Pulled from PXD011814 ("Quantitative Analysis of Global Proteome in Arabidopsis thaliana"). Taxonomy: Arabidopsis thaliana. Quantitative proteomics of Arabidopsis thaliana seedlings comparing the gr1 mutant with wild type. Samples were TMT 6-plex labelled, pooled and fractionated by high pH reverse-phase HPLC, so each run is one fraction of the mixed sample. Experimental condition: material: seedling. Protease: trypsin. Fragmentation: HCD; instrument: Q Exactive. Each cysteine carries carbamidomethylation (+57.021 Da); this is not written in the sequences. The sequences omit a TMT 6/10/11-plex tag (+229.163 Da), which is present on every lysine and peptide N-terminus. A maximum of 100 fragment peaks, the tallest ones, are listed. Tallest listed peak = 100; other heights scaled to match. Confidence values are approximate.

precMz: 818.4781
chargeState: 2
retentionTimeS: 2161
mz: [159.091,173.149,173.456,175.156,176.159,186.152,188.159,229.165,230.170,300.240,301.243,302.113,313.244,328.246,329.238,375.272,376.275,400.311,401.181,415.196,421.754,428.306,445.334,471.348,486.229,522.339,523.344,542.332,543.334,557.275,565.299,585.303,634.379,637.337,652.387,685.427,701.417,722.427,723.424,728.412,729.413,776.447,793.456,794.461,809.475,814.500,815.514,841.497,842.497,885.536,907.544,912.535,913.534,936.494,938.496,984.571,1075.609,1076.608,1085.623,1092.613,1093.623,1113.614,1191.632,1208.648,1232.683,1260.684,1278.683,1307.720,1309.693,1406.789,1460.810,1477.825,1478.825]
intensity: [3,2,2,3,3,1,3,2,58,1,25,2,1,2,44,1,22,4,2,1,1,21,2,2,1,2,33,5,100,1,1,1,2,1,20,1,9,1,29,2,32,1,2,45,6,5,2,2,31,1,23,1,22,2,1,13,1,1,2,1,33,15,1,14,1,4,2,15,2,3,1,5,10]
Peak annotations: {"376.28": "y1", "523.34": "y2", "652.39": "y3", "723.42": "y4", "794.46": "y5", "907.54": "y6", "1093.62": "y7", "1208.65": "y8", "1307.72": "y9", "329.24": "b1", "428.31": "b2", "543.33": "b3", "729.41": "b4", "842.50": "b5", "913.53": "b6", "984.57": "b7", "1113.61": "b8", "1260.68": "b9", "634.38": "y3-H2O", "776.45": "y5-H2O", "1075.61": "y7-H2O", "1191.63": "y8-NH3", "301.24": "a1", "400.31": "a2", "701.42": "a4", "814.50": "a5", "885.54": "a6", "1085.62": "a8", "1232.68": "a9", "809.48": "p-H2O^2", "302.11": "int. DW", "401.18": "int. VDW", "415.20": "int. DWL", "159.09": "Imm-W", "230.17": "cleaved tag", "1076.61": "y7-H2O 13C"}
Proposed peptide: VVDWLAAEFK (99%)
PTMs: only the fixed ones; Mass error: -1.3 ppm; Explained intensity: 89%; Cleavages seen: 9 of 9; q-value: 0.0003